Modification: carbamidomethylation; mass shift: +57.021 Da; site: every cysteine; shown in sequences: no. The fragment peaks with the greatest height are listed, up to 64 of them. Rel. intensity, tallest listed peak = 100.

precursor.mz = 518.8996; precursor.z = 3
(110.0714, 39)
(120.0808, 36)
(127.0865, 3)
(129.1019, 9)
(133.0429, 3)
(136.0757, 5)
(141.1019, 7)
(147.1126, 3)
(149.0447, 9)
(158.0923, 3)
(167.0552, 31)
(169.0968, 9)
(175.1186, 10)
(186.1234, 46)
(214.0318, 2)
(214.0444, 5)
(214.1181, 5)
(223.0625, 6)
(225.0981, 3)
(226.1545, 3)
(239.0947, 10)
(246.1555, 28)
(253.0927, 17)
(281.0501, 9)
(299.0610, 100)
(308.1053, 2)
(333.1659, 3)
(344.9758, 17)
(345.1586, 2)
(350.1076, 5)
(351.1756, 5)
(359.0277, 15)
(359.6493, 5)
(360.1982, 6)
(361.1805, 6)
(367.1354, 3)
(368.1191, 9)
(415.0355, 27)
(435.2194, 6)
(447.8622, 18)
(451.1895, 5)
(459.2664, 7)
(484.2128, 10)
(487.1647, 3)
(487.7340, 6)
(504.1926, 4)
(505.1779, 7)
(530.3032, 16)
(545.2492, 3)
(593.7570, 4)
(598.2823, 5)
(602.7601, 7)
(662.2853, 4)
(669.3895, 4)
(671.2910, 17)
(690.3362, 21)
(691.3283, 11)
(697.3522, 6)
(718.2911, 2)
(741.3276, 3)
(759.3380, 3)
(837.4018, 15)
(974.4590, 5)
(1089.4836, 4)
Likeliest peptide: NVHDN[+0.9840]HFCAVNAR
Certainty: 0.99
Mods: deamidation on N5
Elemental formula: C64H95N23O21S
Mass error: -1.5 ppm
Bond coverage: 11 of 12
Matched peaks: 110.0714 is Imm-H | 120.0808 is Imm-F | 133.0429 is Imm-C(cam) | 158.0923 is y1-NH3 | 175.1186 is y1 | 186.1234 is a2 | 214.1181 is b2 | 225.0981 is HD-CO internal | 246.1555 is y2 | 253.0927 is HD internal | 308.1053 is FC internal | 333.1659 is b3-H2O | 351.1756 is b3 | 359.6493 is b6++ | 360.1982 is y3 | 368.1191 is HDN[+0.9840] internal | 447.8622 is y11+++ | 459.2664 is y4 | 487.7340 is y8++ | 504.1926 is b8-H2O++ | 505.1779 is HDN[+0.9840]H internal | 530.3032 is y5 | 545.2492 is y9++ | 593.7570 is y10-H2O++ | 602.7601 is y10++ | 662.2853 is y11-H2O++ | 671.2910 is y11++ | 690.3362 is y6 | 718.2911 is b6 | 837.4018 is y7 | 974.4590 is y8 | 1089.4836 is y9

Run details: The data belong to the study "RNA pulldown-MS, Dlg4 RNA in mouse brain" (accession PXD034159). The sample analysed here came from Mus musculus. Experimental condition: material: brain lysate; extract: RNA pulldown eluate (biotin elution). Proteins were proteolysed with trypsin. Mass spectrometer used: Q Exactive HF.